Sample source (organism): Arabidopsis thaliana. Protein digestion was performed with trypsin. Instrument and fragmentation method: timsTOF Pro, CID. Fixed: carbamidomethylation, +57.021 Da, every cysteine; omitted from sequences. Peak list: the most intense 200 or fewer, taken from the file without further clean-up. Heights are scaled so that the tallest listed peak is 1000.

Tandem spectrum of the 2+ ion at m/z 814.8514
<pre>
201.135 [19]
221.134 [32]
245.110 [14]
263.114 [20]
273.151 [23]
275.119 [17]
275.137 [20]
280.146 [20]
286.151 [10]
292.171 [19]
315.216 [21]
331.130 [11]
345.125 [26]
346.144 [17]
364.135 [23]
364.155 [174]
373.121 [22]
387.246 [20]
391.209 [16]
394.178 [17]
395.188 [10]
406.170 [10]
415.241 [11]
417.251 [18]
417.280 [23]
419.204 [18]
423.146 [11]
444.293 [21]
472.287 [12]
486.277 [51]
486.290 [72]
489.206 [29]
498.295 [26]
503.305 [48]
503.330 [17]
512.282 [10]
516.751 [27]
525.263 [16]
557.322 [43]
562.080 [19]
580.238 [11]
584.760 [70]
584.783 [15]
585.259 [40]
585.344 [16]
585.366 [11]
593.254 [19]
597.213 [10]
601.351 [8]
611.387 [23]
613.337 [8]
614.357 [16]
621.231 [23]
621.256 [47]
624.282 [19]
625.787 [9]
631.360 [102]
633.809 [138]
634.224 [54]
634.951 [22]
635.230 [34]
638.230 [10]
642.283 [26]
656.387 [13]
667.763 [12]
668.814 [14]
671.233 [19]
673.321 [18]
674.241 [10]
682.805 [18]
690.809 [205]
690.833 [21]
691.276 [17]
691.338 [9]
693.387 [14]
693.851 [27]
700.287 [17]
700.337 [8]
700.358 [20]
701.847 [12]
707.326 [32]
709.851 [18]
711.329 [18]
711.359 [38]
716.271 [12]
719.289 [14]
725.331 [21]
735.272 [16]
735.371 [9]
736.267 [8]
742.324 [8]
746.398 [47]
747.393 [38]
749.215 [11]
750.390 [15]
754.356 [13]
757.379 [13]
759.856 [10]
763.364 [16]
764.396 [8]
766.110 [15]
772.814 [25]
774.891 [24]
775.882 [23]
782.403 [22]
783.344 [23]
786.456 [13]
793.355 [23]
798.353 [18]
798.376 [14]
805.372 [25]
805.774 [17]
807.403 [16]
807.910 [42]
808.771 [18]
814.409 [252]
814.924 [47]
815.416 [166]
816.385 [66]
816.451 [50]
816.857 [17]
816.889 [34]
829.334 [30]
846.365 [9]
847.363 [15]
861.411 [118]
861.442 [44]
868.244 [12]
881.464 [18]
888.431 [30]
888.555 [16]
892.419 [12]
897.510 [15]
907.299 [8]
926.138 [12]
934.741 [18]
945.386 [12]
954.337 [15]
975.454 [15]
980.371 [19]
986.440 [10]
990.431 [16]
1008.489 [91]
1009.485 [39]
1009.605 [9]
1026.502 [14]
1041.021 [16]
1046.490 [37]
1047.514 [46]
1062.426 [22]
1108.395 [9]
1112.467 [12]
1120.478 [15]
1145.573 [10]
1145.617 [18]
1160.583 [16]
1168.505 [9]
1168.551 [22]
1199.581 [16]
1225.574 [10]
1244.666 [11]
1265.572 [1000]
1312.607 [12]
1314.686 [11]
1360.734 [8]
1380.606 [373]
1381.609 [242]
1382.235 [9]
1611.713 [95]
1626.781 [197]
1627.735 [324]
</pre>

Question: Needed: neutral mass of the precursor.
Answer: The value is 1627.688 Da, the product of (m/z − 1.00728) and 2.

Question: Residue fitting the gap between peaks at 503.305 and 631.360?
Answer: Observed 128.055, residue mass 128.059, matched to glutamine (Q).

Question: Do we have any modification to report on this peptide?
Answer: No, nothing to report.

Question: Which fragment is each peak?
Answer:
- 503.305: y4
- 631.360: y5 +Q
- 746.398: y6 +D
- 861.411: y7 +D
- 1008.489: y8 +F
- 1168.505: y9 +C
- 584.760: y9(2+)
- 1265.572: y10 +P
- 1380.606: y11 +D
- 690.809: y11(2+)
- 364.155: b3 +TFD
- 621.231: b5 +PC
- 286.151: y2-NH3
- 486.277: y4-NH3
- 613.337: y5-H2O
- 624.282: y10-H2O(2+)
- 346.144: b3-H2O
- 980.371: b8-H2O
- 1108.395: b9-H2O
- 221.134: a2
- 331.130: int. DQS
- 373.121: int. DPC
- 585.259: y9(2+)+i
- 1009.485: y8+i
- 1381.609: y11+i

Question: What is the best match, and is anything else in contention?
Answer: TFDPCFDDQSIQR, 0.99

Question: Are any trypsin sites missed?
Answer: There are none.

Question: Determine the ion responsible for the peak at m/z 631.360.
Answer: The ion at m/z 631.360 is y5, corresponding to the last 5 residues (QSIQR), charge 1+.

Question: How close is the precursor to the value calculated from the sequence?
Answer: Calculation gives m/z 814.8541, hence an error of -3.3 ppm.